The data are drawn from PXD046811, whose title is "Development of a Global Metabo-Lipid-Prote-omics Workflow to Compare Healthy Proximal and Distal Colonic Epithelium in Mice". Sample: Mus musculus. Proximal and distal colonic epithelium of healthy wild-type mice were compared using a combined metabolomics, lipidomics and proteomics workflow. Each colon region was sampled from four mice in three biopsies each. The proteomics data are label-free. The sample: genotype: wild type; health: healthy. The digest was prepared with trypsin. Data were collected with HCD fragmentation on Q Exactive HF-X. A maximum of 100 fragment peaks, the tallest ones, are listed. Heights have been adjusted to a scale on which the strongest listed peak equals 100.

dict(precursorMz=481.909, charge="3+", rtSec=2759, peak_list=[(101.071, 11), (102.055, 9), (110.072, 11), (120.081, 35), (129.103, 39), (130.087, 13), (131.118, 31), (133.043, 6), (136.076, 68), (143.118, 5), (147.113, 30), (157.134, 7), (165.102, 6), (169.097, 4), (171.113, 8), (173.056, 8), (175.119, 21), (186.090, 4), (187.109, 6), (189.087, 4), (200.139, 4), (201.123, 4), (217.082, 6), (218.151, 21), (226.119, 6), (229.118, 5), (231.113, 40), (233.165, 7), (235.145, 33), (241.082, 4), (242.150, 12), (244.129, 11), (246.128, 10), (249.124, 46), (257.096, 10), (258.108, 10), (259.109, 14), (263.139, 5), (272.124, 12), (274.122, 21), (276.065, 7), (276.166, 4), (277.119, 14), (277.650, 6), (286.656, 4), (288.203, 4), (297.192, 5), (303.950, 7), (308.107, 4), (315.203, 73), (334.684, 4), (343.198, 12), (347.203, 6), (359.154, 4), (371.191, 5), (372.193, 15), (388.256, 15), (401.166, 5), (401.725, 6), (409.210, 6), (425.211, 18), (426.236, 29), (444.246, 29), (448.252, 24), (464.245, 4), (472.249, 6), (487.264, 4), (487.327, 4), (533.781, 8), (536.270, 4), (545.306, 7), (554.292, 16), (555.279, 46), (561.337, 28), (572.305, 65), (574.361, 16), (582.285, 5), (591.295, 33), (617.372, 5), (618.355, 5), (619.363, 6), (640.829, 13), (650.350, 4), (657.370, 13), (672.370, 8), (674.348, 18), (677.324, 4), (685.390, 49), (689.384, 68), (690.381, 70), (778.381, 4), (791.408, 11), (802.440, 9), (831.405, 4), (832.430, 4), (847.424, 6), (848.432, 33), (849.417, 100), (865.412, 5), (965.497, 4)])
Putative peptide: YVDTYKEELQR [90%]
PTMs: none | Theoretical neutral mass: 1442.7042 Da | Share of listed intensity explained: 15% | Bond coverage: 7 of 10 | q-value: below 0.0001 | Source protein: Torsin-3A (Tor3a, Q9ER38) | Protein positions: 196-206 | Species: Mus musculus | Neutral mass: 1442.705 Da
Fragment annotation: 175.119 [y1]; 545.306 [y4]; 674.348 [y5]; 802.440 [y6]; 401.725 [y6++]; 533.781 [y8++]; 591.295 [y9++]; 640.829 [y10++]; 263.139 [b2]; 582.285 [y9-H2O++]; 235.145 [a2]; 101.071 [immonium Q]; 102.055 [immonium E]; 136.076 [immonium Y]